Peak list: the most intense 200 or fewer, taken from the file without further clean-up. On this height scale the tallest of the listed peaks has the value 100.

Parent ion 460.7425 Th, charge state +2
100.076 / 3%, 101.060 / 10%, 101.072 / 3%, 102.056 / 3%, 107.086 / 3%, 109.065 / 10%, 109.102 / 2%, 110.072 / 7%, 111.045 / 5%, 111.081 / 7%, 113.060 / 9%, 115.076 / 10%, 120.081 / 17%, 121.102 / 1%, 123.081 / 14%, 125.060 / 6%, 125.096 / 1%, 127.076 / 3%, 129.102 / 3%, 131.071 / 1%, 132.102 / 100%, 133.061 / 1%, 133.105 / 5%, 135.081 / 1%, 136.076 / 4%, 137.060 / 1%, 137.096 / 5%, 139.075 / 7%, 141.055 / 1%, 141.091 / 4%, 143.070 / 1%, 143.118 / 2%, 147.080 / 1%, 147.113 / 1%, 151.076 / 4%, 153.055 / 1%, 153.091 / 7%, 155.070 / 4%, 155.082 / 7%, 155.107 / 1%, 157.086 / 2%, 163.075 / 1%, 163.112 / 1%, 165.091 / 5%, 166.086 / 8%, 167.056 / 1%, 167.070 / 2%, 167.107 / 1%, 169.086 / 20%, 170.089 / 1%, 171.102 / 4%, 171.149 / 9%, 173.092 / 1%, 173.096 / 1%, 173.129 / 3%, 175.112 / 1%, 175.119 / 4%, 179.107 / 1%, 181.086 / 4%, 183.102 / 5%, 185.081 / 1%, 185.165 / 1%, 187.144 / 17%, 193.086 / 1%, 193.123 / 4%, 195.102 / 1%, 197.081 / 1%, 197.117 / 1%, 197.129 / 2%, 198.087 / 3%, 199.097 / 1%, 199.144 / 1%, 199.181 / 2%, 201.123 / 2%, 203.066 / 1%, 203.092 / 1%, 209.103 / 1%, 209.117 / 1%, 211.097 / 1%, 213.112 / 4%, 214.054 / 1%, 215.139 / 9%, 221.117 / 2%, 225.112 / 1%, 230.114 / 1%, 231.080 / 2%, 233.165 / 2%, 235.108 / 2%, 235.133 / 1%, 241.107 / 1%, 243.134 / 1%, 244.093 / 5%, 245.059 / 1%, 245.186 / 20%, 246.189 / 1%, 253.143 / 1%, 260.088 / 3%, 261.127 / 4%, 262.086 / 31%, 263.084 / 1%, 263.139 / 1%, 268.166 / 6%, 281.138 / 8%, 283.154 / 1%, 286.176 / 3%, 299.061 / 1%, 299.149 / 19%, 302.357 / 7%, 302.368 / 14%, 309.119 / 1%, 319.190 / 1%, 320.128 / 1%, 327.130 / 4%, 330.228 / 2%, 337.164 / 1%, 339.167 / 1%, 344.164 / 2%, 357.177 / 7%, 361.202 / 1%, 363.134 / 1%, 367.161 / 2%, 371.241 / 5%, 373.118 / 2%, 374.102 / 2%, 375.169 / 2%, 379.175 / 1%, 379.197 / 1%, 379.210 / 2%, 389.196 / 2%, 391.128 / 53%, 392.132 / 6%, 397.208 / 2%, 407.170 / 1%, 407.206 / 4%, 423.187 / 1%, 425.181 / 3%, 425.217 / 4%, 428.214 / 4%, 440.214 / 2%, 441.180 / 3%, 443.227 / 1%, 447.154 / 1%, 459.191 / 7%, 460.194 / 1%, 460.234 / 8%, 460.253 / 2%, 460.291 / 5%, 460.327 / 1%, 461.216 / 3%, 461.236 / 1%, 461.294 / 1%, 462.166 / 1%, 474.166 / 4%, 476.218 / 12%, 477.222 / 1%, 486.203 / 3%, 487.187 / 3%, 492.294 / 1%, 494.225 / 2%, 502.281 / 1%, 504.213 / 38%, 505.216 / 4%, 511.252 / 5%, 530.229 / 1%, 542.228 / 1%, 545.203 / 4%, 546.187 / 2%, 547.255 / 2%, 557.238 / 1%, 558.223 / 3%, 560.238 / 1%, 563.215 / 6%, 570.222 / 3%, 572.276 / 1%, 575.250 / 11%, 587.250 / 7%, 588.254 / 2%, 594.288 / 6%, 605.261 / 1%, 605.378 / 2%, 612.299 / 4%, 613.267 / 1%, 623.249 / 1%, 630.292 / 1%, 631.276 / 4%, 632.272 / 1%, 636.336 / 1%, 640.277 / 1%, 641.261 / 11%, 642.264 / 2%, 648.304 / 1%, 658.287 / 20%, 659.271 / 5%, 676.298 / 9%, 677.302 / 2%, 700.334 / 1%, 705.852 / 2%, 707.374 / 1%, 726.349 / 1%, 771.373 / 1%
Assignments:
m/z 132.102: y1 +L
m/z 245.186: y2 +L
m/z 262.086: b2 +M[+15.9949]N
m/z 391.128: b3 +E
m/z 504.213: b4 +I
m/z 575.250: b5 +A
m/z 676.298: b6 +T
m/z 198.087: b2-CH4SO
m/z 245.059: b2-NH3
m/z 327.130: b3-CH4SO
m/z 373.118: b3-H2O
m/z 374.102: b3-NH3
m/z 440.214: b4-CH4SO
m/z 486.203: b4-H2O
m/z 487.187: b4-NH3
m/z 511.252: b5-CH4SO
m/z 557.238: b5-H2O
m/z 558.223: b5-NH3
m/z 612.299: b6-CH4SO
m/z 658.287: b6-H2O
m/z 659.271: b6-NH3
m/z 771.373: b7-H2O
m/z 363.134: a3
m/z 476.218: a4
m/z 547.255: a5
m/z 648.304: a6
m/z 268.166: internal IAT-H2O
m/z 286.176: internal IAT
m/z 339.167: internal NEI-H2O
m/z 357.177: internal NEI
m/z 428.214: internal NEIA
m/z 102.056: immonium E
m/z 133.105: y1 13C
m/z 246.189: y2 13C
m/z 392.132: b3 13C
m/z 477.222: a4 13C
m/z 505.216: b4 13C
m/z 677.302: b6 13C
Candidate: M[+15.9949]NEIATLL
Posterior probability: 99%
Modifications: oxidation on M1 | Elemental formula: C39H69N9O14S | Monoisotopic mass: 919.4685 Da | Mass error: +2.1 ppm | Intensity explained: 41% | Bonds covered: 6 of 7 | Measured neutral mass: 919.470 Da | Order not fixed by the main ion series: M1-N2

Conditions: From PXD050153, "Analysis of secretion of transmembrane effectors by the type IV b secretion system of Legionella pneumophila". Source organism: Legionella pneumophila. Enzyme: trypsin. Instrument: Q Exactive, HCD.